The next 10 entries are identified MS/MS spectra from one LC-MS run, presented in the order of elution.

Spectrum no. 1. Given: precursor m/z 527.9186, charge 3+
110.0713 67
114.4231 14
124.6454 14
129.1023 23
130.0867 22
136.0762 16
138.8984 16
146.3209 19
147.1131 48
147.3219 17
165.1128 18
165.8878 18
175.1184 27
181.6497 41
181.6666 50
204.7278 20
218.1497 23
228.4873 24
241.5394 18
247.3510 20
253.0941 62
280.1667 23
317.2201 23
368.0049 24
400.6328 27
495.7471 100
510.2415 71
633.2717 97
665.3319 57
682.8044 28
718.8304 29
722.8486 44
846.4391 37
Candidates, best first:
1. HDTGYGHRPEDVAK, 0.90
Modifications: none
Share of listed intensity explained: 45%
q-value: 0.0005
Organism: Mycobacterium tuberculosis
Annotated peaks: b11++ 633.2717, imm. H 110.0713, b2+ 253.0941, y12++ 665.3319, y1+ 147.1131, y13++ 722.8486, b12++ 682.8044, y1-H2O+ 129.1023, y3+ 317.2201, y2+ 218.1497, y1-NH3+ 130.0867, imm. Y 136.0762

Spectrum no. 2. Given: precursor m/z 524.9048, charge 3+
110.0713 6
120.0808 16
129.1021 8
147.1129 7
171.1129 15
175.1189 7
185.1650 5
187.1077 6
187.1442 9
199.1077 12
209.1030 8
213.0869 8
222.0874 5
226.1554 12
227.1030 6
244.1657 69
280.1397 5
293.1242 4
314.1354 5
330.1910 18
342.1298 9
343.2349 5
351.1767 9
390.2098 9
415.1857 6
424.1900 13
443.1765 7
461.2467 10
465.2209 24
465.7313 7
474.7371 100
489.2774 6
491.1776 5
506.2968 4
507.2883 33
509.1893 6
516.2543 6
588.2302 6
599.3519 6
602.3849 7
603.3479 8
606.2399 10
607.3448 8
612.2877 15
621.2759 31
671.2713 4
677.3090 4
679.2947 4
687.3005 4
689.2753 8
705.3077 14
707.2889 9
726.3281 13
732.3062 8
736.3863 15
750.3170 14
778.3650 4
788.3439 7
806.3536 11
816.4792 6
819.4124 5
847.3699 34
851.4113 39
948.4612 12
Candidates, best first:
1. HAAANFNPEC(cam)ASAGR, 0.99
Modifications: carbamidomethylation on C10
Share of listed intensity explained: 30%
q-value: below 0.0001
Organism: Mycobacterium tuberculosis
Annotated peaks: y8+ 847.3699, y6+ 621.2759, b5+ 465.2209, imm. F 120.0808, b6+ 612.2877, y7+ 750.3170, b7+ 726.3281, y8++ 424.1900, b8-NH3+ 806.3536, y5+ 461.2467, b4+ 351.1767, y4+ 390.2098, y7-H2O+ 732.3062, b2+ 209.1030, y1+ 175.1189, imm. H 110.0713, y8-H2O++ 415.1857, b3+ 280.1397

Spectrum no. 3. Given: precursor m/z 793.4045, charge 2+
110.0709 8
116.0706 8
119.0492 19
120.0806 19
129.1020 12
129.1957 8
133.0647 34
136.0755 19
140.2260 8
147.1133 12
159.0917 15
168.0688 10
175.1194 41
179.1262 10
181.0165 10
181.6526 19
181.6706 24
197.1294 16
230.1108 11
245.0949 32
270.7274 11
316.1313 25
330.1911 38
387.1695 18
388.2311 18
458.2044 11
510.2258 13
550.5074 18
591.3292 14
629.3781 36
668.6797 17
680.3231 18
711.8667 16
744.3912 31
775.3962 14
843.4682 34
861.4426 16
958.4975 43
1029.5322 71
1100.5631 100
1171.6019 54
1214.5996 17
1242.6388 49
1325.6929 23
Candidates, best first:
1. VPM(ox)AAAADVDAAVAAAR, 0.99
Modifications: oxidation on M3
Share of listed intensity explained: 56%
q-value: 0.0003
Organism: Mycobacterium tuberculosis
Annotated peaks: y12+ 1100.5631, y11+ 1029.5322, y13+ 1171.6019, y14+ 1242.6388, y10+ 958.4975, y1+ 175.1194, y7+ 629.3781, y9+ 843.4682, PM(ox) internal 245.0949, y8+ 744.3912, PM(ox)A internal 316.1313, PM(ox)AA internal 387.1695, y4+ 388.2311, b2+ 197.1294, PM(ox)AAA internal 458.2044

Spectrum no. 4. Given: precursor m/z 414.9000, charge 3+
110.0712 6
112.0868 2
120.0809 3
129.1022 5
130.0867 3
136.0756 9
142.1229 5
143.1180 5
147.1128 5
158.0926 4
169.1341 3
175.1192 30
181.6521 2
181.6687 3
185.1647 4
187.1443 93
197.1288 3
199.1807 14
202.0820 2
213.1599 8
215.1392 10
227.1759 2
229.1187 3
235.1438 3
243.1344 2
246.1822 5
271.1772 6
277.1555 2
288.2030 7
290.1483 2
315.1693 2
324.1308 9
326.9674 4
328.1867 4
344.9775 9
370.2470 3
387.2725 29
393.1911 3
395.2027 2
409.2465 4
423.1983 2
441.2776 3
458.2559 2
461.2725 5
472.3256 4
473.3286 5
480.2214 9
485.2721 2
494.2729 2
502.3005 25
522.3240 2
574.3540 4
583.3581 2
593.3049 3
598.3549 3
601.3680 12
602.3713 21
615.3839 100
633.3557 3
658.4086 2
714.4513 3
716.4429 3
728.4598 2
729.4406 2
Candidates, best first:
1. DAHVGIQLYVK, 0.90
Modifications: none
Share of listed intensity explained: 12%
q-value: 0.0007
Organism: Mycobacterium tuberculosis
Annotated peaks: b5+ 480.2214, imm. Y 136.0756, b3+ 324.1308, imm. H 110.0712, y1-H2O+ 129.1022, y2+ 246.1822, y1+ 147.1128, y3+ 409.2465, y1-NH3+ 130.0867, y5-NH3+ 633.3557, b6+ 593.3049, y4+ 522.3240, a4+ 395.2027, b4+ 423.1983

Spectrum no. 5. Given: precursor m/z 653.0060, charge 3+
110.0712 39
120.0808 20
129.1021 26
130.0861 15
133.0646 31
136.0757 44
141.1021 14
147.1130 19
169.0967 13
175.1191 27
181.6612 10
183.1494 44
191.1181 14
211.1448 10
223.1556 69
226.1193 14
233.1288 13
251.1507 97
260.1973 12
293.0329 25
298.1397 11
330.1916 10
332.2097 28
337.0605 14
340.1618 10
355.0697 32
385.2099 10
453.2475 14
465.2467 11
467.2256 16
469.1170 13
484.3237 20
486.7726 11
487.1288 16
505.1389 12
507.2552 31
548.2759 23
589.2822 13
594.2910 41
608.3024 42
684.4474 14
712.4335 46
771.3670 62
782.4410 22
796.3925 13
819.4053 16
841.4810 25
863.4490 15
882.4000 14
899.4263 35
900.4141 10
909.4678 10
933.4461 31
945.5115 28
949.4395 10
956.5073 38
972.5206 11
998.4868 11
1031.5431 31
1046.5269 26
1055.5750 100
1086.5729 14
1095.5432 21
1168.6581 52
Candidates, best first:
1. VKDLPSAAYLQYTSGSTR, 0.90
Modifications: none
Share of listed intensity explained: 20%
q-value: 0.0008
Organism: Mycobacterium tuberculosis
Annotated peaks: y7+ 771.3670, imm. Y 136.0757, y6+ 608.3024, y8+ 899.4263, y5+ 507.2552, b9+ 945.5115, y1+ 175.1191, b8+ 782.4410, y8-NH3+ 882.4000, b2-NH3+ 211.1448
Another precursor seems to contribute: HLVDEPQNLIK (2+, m/z 653.36): y1+ 147.1130, b2+ 251.1507, y2+ 260.1973, b4+ 465.2467, b5+ 594.2910, y6+ 712.4335, b7+ 819.4053, y7+ 841.4810, b8+ 933.4461, y8+ 956.5073, b9+ 1046.5269, y9+ 1055.5750, y10+ 1168.6581

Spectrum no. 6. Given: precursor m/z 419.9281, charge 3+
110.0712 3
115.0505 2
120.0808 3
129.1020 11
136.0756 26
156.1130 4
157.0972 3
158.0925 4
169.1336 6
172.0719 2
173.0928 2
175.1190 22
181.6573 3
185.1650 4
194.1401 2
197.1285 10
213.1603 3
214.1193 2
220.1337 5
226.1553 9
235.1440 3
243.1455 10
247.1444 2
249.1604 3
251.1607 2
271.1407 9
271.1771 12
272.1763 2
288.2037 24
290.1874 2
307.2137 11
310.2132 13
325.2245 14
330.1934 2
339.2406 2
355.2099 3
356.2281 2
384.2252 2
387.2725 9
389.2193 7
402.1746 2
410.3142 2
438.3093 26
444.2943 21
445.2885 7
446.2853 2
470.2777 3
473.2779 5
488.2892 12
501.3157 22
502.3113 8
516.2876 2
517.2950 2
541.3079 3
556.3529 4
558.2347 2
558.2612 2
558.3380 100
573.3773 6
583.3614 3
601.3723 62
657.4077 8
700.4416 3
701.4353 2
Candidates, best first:
1. KPVLYVGGGVIR, 0.99
Modifications: none
Share of listed intensity explained: 81%
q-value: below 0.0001
Organism: Mycobacterium tuberculosis
Annotated peaks: y6+ 558.3380, b5+ 601.3723, b4+ 438.3093, imm. Y 136.0756, y2+ 288.2037, y5+ 501.3157, y1+ 175.1190, y4+ 444.2943, b3+ 325.2245, PVL internal 310.2132, y2-NH3+ 271.1771, VG-CO internal 129.1020, b3-H2O+ 307.2137, PV internal 197.1285, y3+ 387.2725, b2+ 226.1553, VGGG internal 271.1407, y7+ 657.4077, PV-CO internal 169.1336, a5+ 573.3773, PVLY internal 473.2779, y1-NH3+ 158.0925, VL-CO internal 185.1650, b6+ 700.4416, y6-NH3+ 541.3079, VL internal 213.1603, b5-H2O+ 583.3614, VG internal 157.0972, GGG internal 172.0719, GG internal 115.0505, y5++ 251.1607, y3++ 194.1401, VGG internal 214.1193, a4+ 410.3142

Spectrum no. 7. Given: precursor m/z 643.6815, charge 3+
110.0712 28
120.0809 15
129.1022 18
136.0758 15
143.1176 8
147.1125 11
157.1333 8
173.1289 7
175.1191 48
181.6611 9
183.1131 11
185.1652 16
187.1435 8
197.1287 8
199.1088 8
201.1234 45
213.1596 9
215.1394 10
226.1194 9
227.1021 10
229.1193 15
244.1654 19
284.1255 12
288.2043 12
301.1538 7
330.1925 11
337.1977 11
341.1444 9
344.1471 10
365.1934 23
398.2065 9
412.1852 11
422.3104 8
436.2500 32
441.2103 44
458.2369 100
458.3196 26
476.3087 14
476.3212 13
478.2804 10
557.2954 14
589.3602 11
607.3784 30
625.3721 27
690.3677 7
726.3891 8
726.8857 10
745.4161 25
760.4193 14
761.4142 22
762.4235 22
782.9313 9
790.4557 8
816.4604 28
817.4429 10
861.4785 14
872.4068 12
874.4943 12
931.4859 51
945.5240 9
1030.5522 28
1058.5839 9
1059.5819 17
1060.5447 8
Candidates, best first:
1. LGGHIVQGHVDATGEIVAR, 0.90
Modifications: none
Share of listed intensity explained: 29%
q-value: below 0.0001
Organism: Mycobacterium tuberculosis
Annotated peaks: y9+ 931.4859, y1+ 175.1191, y10+ 1030.5522, y8+ 816.4604, imm. H 110.0712, y7+ 745.4161, b4+ 365.1934, b8+ 762.4235, b11++ 557.2954, a4+ 337.1977, b5+ 478.2804, y14++ 13C 726.8857, y15++ 782.9313, y14++ 726.3891, a2+ 143.1176

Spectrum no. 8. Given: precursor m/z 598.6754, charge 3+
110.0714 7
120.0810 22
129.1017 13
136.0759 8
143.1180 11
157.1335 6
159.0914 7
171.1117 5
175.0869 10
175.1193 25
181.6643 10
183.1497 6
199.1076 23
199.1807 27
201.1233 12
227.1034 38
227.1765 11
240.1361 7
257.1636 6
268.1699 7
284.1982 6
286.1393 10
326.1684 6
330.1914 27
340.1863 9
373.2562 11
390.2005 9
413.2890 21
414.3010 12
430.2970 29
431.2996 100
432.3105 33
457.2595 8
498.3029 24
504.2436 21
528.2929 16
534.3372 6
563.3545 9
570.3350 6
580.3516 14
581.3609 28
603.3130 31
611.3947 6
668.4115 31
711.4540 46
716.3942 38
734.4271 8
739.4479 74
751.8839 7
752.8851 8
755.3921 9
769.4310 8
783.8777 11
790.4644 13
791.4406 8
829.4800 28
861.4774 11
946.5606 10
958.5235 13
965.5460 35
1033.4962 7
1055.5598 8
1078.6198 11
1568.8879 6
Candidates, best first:
1. RLIDLGAPEIIVNNEK, 0.99
Modifications: none
Share of listed intensity explained: 38%
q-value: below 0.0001
Organism: Mycobacterium tuberculosis
Annotated peaks: b7+ 739.4479, a7+ 711.4540, y6+ 716.3942, b9+ 965.5460, y5+ 603.3130, b6+ 668.4115, y7+ 829.4800, b4+ 498.3029, y4+ 504.2436, y9++ 528.2929, y8+ 958.5235, y1-H2O+ 129.1017, b10+ 1078.6198, DLG internal 286.1393, PEI internal 340.1863, y3+ 390.2005, b5+ 611.3947

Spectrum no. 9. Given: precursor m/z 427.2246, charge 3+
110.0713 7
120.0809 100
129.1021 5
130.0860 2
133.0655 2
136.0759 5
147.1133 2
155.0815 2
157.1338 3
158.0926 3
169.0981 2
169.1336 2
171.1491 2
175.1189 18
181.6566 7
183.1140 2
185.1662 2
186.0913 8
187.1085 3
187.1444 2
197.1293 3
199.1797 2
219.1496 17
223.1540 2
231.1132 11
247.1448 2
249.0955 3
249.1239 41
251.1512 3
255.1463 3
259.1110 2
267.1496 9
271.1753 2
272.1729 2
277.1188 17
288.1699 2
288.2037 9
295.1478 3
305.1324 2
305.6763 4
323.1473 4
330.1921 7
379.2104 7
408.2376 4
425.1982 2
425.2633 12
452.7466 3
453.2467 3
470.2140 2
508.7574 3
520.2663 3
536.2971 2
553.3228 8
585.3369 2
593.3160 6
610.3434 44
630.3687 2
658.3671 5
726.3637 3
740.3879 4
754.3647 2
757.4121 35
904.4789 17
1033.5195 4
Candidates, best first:
1. VFEFFGQHLR, 0.99
Modifications: none
Share of listed intensity explained: 76%
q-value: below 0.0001
Organism: Mycobacterium tuberculosis
Annotated peaks: imm. F 120.0809, y5+ 610.3434, FE-CO internal 249.1239, y6+ 757.4121, y1+ 175.1189, y7+ 904.4789, a2+ 219.1496, FE internal 277.1188, y3+ 425.2633, y2+ 288.2037, y4+ 553.3228, imm. H 110.0713, y6++ 379.2104, y5-NH3+ 593.3160, y5++ 305.6763, y6-NH3+ 740.3879, y3-NH3+ 408.2376, GQH internal 323.1473, y8+ 1033.5195, y1-NH3+ 158.0926, y7++ 13C 453.2467, y8-NH3++ 508.7574, y7++ 452.7466, HL internal 251.1512, b2+ 247.1448, FGQH internal 470.2140, y2-NH3+ 271.1753, y4-NH3+ 536.2971, HL-CO internal 223.1540

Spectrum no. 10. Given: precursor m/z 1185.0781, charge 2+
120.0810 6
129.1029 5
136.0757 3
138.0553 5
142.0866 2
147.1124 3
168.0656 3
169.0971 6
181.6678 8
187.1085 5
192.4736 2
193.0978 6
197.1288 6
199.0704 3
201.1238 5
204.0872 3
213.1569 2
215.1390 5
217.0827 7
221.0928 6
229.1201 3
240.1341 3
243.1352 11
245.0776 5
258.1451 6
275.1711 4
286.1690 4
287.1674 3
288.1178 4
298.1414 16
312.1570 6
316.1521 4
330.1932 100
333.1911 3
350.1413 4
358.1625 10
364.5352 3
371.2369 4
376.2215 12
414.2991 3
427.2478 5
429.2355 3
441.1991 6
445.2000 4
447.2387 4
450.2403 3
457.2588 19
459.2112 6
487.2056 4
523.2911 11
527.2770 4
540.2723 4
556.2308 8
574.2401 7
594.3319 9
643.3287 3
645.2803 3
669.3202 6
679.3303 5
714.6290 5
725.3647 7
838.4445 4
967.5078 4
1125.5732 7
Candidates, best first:
1. VSELEDLTDLESAELMAFTQK, 0.99
Modifications: none
Share of listed intensity explained: 31%
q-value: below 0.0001
Organism: Mycobacterium tuberculosis
Annotated peaks: b3-H2O+ 298.1414, y3+ 376.2215, y4+ 523.2911, LED internal 358.1625, y5+ 594.3319, y10+ 1125.5732, y6+ 725.3647, b2-H2O+ 169.0971, imm. F 120.0810, y2-NH3+ 258.1451, SELE internal 459.2112, y1-H2O+ 129.1029, b2+ 187.1085, b3+ 316.1521, y7+ 838.4445, y2+ 275.1711, ELED internal 487.2056, y8+ 967.5078, ESA internal 288.1178, b5-H2O+ 540.2723, b4+ 429.2355, y1+ 147.1124

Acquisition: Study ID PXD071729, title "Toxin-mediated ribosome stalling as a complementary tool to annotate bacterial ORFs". The sample originates from Mycobacterium tuberculosis H37Rv. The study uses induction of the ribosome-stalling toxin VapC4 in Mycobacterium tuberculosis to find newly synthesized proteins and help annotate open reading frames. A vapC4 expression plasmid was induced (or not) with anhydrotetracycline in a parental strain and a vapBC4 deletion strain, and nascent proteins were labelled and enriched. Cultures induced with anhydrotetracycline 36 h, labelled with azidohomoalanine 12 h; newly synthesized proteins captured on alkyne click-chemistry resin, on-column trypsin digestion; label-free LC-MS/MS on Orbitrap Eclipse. The protease used was trypsin. Instrument | Orbitrap Eclipse.